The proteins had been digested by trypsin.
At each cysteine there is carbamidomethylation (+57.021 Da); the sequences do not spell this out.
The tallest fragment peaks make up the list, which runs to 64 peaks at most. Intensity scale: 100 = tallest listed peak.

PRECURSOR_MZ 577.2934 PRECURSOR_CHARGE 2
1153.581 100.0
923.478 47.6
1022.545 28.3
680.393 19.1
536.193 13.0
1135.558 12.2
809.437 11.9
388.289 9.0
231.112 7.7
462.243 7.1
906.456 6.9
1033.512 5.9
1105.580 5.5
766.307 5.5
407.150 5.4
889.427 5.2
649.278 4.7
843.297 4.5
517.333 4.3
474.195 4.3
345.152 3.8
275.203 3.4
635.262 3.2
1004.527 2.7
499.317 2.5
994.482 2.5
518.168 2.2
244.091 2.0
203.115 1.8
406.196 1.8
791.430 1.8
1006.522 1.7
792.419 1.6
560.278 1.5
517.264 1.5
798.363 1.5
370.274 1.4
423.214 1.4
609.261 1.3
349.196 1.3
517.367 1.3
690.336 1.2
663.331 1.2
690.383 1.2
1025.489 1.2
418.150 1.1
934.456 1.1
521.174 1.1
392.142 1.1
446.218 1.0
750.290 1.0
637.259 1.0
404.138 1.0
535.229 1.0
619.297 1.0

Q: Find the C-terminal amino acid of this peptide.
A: The residue is lysine (K).

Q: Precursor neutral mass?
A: 1152.572 Da [(m/z − 1.00728) × 2].

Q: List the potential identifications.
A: MVNEYEIKK (very high, 99%)

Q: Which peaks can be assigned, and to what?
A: prec (1153.581), y7 (923.478), y8 (1022.545), y5 (680.393), internal-NEYE (536.193), y6 (809.437), y3 (388.289), b2 (231.112), y7++ (462.243), y7-NH3 (906.456), b6 (766.307), y4 (517.333), b4 (474.195), b3 (345.152), y2 (275.203), y8-H2O (1004.527), y4-H2O (499.317), internal-NE (244.091), internal-YEI (406.196), y6-H2O (791.430), y6-NH3 (792.419), b5 (637.259)

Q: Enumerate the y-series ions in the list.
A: y2, y3, y4, y5, y6, y7 and y8.

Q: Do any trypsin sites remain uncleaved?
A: Number missed: 1, directly after K8.

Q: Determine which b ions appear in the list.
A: b2, b3, b4, b5 and b6.